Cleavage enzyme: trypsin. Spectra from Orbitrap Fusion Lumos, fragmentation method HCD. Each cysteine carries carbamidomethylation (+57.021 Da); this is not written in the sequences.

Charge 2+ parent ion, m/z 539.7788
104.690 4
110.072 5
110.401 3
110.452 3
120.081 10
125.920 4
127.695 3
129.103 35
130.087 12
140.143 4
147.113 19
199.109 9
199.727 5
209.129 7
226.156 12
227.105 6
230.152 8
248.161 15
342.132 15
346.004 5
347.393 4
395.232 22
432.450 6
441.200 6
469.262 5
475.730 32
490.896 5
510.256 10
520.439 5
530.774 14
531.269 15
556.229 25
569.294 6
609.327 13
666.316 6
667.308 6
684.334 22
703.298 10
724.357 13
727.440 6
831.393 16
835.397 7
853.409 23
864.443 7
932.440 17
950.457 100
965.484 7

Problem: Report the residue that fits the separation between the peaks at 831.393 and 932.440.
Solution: The match is threonine (T): gap 101.047, residue mass 101.048.

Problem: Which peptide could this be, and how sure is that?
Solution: KPEDVDFTK - confident, 99%

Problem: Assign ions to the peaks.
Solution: 120.081 is F immonium | 129.103 is y1-H2O | 130.087 is y1-NH3 | 147.113 is y1 | 209.129 is b2-NH3 | 226.156 is b2 | 227.105 is b4-NH3++ | 230.152 is y2-H2O | 248.161 is y2 | 342.132 is PED internal | 395.232 is y3 | 441.200 is PEDV internal | 475.730 is y8++ | 510.256 is y4 | 530.774 is parent-H2O++ | 531.269 is parent-NH3++ | 556.229 is PEDVD internal | 569.294 is b5 | 609.327 is y5 | 666.316 is b6-H2O | 703.298 is PEDVDF internal | 724.357 is y6 | 831.393 is b7 | 835.397 is y7-H2O | 853.409 is y7 | 932.440 is b8 | 950.457 is y8

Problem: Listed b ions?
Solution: b2, b5, b7 and b8.

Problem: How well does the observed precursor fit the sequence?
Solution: The calculated value is m/z 539.7744, and the resulting error is +8.2 ppm.